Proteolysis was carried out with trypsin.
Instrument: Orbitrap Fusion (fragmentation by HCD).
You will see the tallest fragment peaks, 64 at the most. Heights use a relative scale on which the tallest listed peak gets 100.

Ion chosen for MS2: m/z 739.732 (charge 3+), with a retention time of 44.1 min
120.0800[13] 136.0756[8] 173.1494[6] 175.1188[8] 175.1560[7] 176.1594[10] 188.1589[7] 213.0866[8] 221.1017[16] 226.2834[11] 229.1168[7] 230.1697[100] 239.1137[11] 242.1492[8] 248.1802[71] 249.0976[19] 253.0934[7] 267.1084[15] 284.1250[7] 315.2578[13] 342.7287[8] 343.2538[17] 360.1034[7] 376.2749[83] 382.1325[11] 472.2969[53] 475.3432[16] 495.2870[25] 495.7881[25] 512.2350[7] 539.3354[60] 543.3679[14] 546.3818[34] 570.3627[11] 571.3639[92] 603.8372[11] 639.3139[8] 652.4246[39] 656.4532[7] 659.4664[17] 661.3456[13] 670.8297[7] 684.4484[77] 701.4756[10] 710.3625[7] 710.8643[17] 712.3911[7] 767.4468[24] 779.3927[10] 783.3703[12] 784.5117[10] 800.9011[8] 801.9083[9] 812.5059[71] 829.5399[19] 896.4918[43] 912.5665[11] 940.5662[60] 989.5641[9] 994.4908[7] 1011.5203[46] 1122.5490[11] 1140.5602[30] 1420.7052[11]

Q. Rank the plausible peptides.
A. (tmt)-IEVLQQHEN(deam)EDIYK(tmt)
Certainty: 99%

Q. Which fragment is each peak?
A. 136.0756 (immonium Y) | 229.1168 (internal EV) | 230.1697 (whole tag) | 239.1137 (internal HE-CO) | 242.1492 (internal LQ) | 249.0976 (internal HE-H2O) | 267.1084 (internal HE) | 315.2578 (a1) | 343.2538 (b1) | 360.1034 (internal N(deam)ED) | 376.2749 (y1) | 382.1325 (internal HEN(deam)) | 472.2969 (b2) | 539.3354 (y2) | 543.3679 (a3) | 571.3639 (b3) | 603.8372 (b8++) | 639.3139 (y8++) | 652.4246 (y3) | 656.4532 (a4) | 661.3456 (b9++) | 684.4484 (b4) | 767.4468 (y4) | 784.5117 (a5) | 812.5059 (b5) | 896.4918 (y5) | 912.5665 (a6) | 940.5662 (b6) | 994.4908 (y6-NH3) | 1011.5203 (y6) | 1122.5490 (y7-H2O) | 1140.5602 (y7)

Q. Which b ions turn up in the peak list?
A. b1, b2, b3, b4, b5, b6, b8 and b9.